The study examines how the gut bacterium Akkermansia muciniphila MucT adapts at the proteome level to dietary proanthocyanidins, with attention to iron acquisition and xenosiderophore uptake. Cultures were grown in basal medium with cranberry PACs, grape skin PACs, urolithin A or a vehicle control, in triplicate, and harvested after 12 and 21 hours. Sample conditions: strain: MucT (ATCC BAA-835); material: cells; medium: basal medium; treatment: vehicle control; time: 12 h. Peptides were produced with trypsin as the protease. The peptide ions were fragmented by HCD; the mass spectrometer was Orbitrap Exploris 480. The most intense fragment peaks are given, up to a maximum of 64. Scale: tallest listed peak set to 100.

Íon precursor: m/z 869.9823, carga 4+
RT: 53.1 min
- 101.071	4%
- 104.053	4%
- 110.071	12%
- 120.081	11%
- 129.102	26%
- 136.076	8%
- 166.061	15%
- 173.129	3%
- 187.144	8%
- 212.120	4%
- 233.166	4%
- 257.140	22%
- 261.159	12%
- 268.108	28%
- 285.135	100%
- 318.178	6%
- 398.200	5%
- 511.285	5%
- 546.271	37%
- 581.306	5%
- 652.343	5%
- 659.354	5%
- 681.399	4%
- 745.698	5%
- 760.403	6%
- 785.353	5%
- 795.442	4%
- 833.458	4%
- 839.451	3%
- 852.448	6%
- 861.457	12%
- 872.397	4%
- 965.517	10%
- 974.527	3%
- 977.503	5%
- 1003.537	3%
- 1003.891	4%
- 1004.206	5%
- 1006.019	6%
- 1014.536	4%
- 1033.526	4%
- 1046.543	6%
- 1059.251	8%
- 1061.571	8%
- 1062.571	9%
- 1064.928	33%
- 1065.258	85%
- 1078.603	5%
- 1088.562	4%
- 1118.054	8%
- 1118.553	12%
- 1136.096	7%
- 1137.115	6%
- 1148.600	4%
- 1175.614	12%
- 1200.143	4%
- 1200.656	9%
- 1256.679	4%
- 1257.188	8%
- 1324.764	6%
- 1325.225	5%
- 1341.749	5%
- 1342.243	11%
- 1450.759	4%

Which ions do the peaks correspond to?
261.159 y3 | 318.178 y4 | 546.271 y6 | 659.354 y7 | 760.403 y8 | 861.457 y9 | 974.527 y10 | 1061.571 y11 | 1175.614 y12 | 652.343 y13 2+ | 1450.759 y14 | 839.451 y16 2+ | 977.503 y18 2+ | 1006.019 y19 2+ | 1062.571 y20 2+ | 1136.096 y21 2+ | 1200.143 y22 2+ | 1256.679 y23 2+ | 1341.749 y25 2+ | 1064.928 y30 3+ | 285.135 b2 | 852.448 b8 | 965.517 b9 | 1078.603 b10 | 129.102 y1-H2O | 257.140 a2 | 511.285 int(PSVNL) | 101.071 Q immonium | 104.053 M immonium | 110.071 H immonium | 120.081 F immonium | 1065.258 y30 3+ isotope | 1257.188 y23 2+ isotope | 1342.243 y25 2+ isotope

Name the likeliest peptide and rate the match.
FHPSVNLGILKFLGFEQVFKNSLTTLPMGGGK
Chance of being right: 90%

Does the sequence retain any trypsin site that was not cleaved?
missed=2; after K11 and K20.

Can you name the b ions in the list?
b2, b8, b9 and b10.

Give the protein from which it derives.
Glutamate dehydrogenase (Amuc_2051, B2UP90), residues 96 to 127.